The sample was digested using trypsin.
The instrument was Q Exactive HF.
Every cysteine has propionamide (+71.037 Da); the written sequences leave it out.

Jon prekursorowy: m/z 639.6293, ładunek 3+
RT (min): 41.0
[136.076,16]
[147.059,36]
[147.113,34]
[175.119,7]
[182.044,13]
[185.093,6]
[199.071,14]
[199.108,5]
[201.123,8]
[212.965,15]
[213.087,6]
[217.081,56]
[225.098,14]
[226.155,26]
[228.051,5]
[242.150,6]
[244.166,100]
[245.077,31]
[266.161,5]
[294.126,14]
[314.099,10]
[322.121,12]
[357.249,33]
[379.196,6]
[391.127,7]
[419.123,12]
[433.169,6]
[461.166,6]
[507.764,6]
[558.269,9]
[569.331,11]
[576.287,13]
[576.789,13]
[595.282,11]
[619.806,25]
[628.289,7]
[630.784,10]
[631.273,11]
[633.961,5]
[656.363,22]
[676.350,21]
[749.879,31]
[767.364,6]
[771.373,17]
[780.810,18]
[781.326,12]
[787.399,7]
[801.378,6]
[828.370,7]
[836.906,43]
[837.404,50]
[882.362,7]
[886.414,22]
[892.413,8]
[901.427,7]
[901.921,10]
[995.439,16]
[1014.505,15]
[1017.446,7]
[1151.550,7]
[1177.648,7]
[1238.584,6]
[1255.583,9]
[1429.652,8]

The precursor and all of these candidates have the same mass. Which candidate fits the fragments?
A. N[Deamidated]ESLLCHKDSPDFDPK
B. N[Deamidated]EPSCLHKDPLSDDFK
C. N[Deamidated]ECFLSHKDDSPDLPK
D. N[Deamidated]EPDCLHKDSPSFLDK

C (N[Deamidated]ECFLSHKDDSPDLPK).

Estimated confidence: 90%
What each peak is: 244.166: y2, 217.081: a2, 837.404: y14++ iso1, 836.906: y14++, 147.113: y1, 357.249: y3, 245.077: b2, 749.879: y13++, 226.155: y2-H2O, 619.806: y11++, 656.363: y6, 886.414: y8, 676.350: y12++, 780.810: b13++, 1014.505: y9, 294.126: int(CF-CO), 225.098: int(SH), 576.789: y10++ iso1, 576.287: y10++, 322.121: int(CF), 419.123: b3, 569.331: y5, 631.273: b10++, 901.921: y15++ iso1, 558.269: y14+++, 892.413: y15-H2O++, 201.123: int(LS), 391.127: a3, 1151.550: y10, 901.427: y15++, 507.764: y9++, 185.093: int(SP), 213.087: int(PD), 1238.584: y11, 633.961: precursor-NH3+++, 228.051: b2-NH3, 266.161: int(HK)